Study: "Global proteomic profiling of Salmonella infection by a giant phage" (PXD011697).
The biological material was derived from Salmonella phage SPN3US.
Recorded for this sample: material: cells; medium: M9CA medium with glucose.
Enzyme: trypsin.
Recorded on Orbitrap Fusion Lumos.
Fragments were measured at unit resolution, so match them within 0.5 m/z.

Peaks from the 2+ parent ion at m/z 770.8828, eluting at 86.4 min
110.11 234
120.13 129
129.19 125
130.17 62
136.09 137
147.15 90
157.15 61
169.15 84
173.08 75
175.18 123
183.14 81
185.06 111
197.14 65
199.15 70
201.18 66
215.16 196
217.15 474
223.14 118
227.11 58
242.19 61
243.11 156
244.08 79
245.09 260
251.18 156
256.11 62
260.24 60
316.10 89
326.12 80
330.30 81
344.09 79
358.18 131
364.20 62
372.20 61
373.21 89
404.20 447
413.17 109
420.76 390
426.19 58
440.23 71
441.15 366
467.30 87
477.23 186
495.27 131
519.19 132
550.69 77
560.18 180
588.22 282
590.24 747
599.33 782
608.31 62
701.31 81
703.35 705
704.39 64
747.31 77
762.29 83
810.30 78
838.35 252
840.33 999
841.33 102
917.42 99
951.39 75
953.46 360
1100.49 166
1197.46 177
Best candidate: C[+39.9949]SLPFLHIADATGR
Confidence: 0.65
Alternatives: anything else, 0.35
Measured neutral mass: 1539.751 Da
Fragment annotation:
imm. H: 110.11
imm. F: 120.13
y1-H2O: 157.15
y1: 175.18
y2-NH3: 215.16
a3 or y3-NH3: 316.10
b3-H2O: 326.12
b3: 344.09
y4: 404.20
a4: 413.17
y8 2+: 420.76
b4: 441.15
y9 2+: 477.23
y5: 519.19
y10 2+: 550.69
a5: 560.18
b5: 588.22
y6: 590.24
y11 2+: 599.33
b6: 701.31
y7: 703.35
y7 M+1: 704.39
a7: 810.30
b7: 838.35
y8: 840.33
y8 M+1: 841.33
b8: 951.39
y9: 953.46
y10: 1100.49
y11: 1197.46